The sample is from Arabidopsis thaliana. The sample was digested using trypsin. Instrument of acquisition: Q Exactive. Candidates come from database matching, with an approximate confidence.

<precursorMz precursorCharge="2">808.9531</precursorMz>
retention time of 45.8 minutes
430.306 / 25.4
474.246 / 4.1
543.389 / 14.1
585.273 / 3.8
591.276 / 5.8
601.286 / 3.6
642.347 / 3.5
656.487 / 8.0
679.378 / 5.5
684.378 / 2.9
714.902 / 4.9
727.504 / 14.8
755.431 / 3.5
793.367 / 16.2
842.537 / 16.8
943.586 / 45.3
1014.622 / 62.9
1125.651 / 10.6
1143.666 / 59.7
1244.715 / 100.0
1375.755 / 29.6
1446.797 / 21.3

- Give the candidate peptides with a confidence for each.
  1. GIAMTEATDALIGLIK (99%)

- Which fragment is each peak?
  430.306,y4+
543.389,y5+
585.273,b6-H2O+
679.378,y13-H2O++
714.902,y14-H2O++
727.504,y7+
842.537,y8+
943.586,y9+
1014.622,y10+
1125.651,y11-H2O+
1143.666,y11+
1244.715,y12+
1375.755,y13+
1446.797,y14+